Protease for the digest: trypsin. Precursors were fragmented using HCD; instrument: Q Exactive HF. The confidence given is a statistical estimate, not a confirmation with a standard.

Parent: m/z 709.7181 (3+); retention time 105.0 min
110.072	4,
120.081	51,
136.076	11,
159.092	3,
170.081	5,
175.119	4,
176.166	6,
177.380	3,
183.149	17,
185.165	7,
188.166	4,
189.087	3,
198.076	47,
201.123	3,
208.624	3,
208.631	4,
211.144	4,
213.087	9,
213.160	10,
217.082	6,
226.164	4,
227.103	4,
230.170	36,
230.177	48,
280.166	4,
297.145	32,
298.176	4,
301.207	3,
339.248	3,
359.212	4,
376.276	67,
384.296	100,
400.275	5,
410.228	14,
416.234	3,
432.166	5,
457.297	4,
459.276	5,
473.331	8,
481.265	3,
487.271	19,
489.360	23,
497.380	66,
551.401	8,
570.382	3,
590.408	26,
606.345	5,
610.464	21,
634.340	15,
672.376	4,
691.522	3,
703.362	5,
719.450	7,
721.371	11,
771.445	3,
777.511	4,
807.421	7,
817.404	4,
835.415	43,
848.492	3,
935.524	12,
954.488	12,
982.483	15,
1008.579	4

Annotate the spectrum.
376.28 = y1 +K[TMT6plex] | 489.36 = y2 +I | 590.41 = y3 +T | 719.45 = y4 +E | 848.49 = y5 +E | 935.52 = y6 +S | 359.21 = b1 +[TMT6plex]-E | 416.23 = b2 +G | 487.27 = b3 +A | 634.34 = b4 +F | 721.37 = b5 +S | 835.42 = b6 +N | 982.48 = b7 +F | 703.36 = b5-H2O | 817.40 = b6-H2O | 459.28 = a3 | 606.35 = a4 | 807.42 = a6 | 954.49 = a7 | 280.17 = PIS-H2O internal | 298.18 = PIS internal | 120.08 = imm(F) | 230.17 = intact tag

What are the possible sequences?
1. [TMT6plex]-EGAFSNFPISEETIK[TMT6plex] (confidence 0.99)

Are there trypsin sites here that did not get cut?
None.

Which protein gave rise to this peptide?
ATP-dependent RNA helicase DDX50 (DDX50, Q9BQ39), residues 136 to 150; number of other genes with the same peptide: 1.

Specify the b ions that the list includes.
b1, b2, b3, b4, b5, b6 and b7.